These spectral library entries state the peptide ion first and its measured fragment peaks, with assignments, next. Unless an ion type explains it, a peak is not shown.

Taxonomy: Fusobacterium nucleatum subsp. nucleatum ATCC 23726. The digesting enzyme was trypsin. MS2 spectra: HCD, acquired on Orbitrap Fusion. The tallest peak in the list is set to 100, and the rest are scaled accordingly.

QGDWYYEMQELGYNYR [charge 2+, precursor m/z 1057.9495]
peak 159.09 / 60 "imm. W"
peak 175.12 / 30 "y1"
peak 186.09 / 15 "b2"
peak 283.10 / 41 "b3-H2O"
peak 284.09 / 25 "b3-NH3"
peak 293.11 / 12 "internal YE"
peak 301.11 / 52 "b3"
peak 338.18 / 18 "y2"
peak 359.13 / 13 "internal GDW"
peak 435.20 / 14 "y3-NH3"
peak 452.23 / 14 "y3"
peak 469.18 / 12 "b4-H2O"
peak 470.17 / 61 "b4-NH3"
peak 632.25 / 12 "b5-H2O"
peak 633.23 / 24 "b5-NH3"
peak 672.31 / 59 "y5"
peak 785.40 / 54 "y6"
peak 914.44 / 44 "y7"
peak 1025.47 / 13 "y8-NH3"
peak 1042.50 / 51 "y8"
peak 1049.44 / 11 "precursor-NH3(2+)"
peak 1173.54 / 75 "y9"
peak 1284.57 / 16 "y10-H2O"
peak 1302.58 / 77 "y10"
peak 1465.64 / 100 "y11"
peak 1628.71 / 30 "y12"
How sure: confident, 99%

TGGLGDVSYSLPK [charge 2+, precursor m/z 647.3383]
peak 129.10 / 21 "y1-H2O"
peak 131.08 / 14 "a2"
peak 136.08 / 45 "imm. Y"
peak 147.11 / 31 "y1"
peak 159.08 / 46 "b2"
peak 216.10 / 100 "b3"
peak 226.16 / 15 "y2-H2O"
peak 244.17 / 94 "y2"
peak 272.12 / 15 "internal GDV"
peak 694.38 / 23 "y6"
peak 965.50 / 36 "y9"
How sure: confident, 99%

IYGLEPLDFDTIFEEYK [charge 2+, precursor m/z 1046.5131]
peak 171.11 / 15 "internal GL"
peak 183.15 / 15 "internal PL-CO"
peak 211.14 / 9 "internal PL"
peak 215.14 / 7 "internal TI"
peak 221.09 / 17 "internal YG"
peak 243.13 / 13 "internal LE"
peak 249.16 / 54 "a2"
peak 277.12 / 8 "internal FE"
peak 277.16 / 37 "b2"
peak 300.16 / 16 "internal GLE"
peak 310.18 / 18 "y2"
peak 326.17 / 30 "internal PLD"
peak 334.18 / 100 "b3"
peak 406.16 / 11 "internal FEE"
peak 421.21 / 11 "y3-H2O"
peak 439.22 / 8 "y3"
peak 463.22 / 21 "internal YGLE"
peak 473.24 / 11 "internal PLDF"
peak 479.18 / 7 "internal DFDT"
peak 568.26 / 13 "y4"
peak 588.27 / 27 "internal PLDFD"
peak 689.32 / 14 "internal PLDFDT"
peak 715.33 / 36 "y5"
peak 828.42 / 10 "y6"
peak 929.47 / 16 "y7"
peak 1044.49 / 11 "y8"
peak 1191.56 / 12 "y9"
peak 1306.59 / 12 "y10"
peak 1516.73 / 22 "y12"
How sure: confident, 99%

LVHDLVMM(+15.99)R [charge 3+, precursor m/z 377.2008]
peak 110.07 / 43 "imm. H"
peak 158.09 / 10 "y1-NH3"
peak 175.12 / 41 "y1"
peak 185.17 / 15 "a2"
peak 233.13 / 6 "b4(2+)"
peak 258.16 / 25 "y2-CH4SO"
peak 322.16 / 11 "y2"
peak 350.22 / 15 "b3"
peak 352.16 / 23 "internal VHD"
peak 366.18 / 12 "internal HDL"
peak 389.20 / 100 "y3-CH4SO"
peak 453.20 / 21 "y3"
peak 465.25 / 44 "b4"
peak 488.27 / 16 "y4-CH4SO"
peak 550.34 / 6 "a5"
peak 578.33 / 7 "b5"
peak 601.35 / 12 "y5-CH4SO"
peak 716.38 / 20 "y6-CH4SO"
How sure: probable, 90%
Alternative assignments: LVHDLVM(+15.99)MR [unlikely, 10%]

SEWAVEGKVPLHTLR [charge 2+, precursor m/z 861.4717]
peak 143.12 / 23 "internal AV-CO"
peak 159.09 / 65 "imm. W"
peak 171.11 / 16 "internal AV"
peak 175.12 / 12 "y1"
peak 217.08 / 14 "b2"
peak 258.12 / 21 "internal WA"
peak 357.18 / 22 "internal AVEG"
peak 403.16 / 56 "b3"
peak 474.20 / 59 "b4"
peak 736.45 / 100 "y6"
peak 835.52 / 39 "y7"
peak 963.61 / 14 "y8"
peak 1020.63 / 70 "y9"
peak 1149.68 / 83 "y10"
peak 1248.75 / 37 "y11"
peak 1319.78 / 19 "y12"
How sure: confident, 99%

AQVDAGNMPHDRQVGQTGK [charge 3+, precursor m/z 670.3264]
peak 183.08 / 48 "b2-NH3"
peak 186.09 / 32 "internal GQ"
peak 200.10 / 100 "b2"
peak 204.13 / 10 "y2"
peak 235.12 / 39 "internal PH"
peak 243.11 / 12 "internal AGN"
peak 285.16 / 34 "internal QVG"
peak 305.18 / 19 "y3"
peak 358.14 / 15 "internal DAGN"
peak 490.26 / 16 "y5"
peak 563.29 / 11 "y10(2+)"
peak 611.82 / 46 "y11(2+)"
peak 762.87 / 19 "y14(2+)"
peak 789.88 / 10 "y15-NH3(2+)"
peak 798.39 / 30 "y15(2+)"
peak 847.40 / 11 "y16-NH3(2+)"
peak 855.91 / 29 "y16(2+)"
peak 873.49 / 24 "y8"
peak 896.93 / 10 "y17-NH3(2+)"
peak 905.44 / 34 "y17(2+)"
peak 971.50 / 12 "y9-NH3"
peak 988.52 / 43 "y9"
peak 1125.58 / 13 "y10"
peak 1222.63 / 42 "y11"
How sure: confident, 99%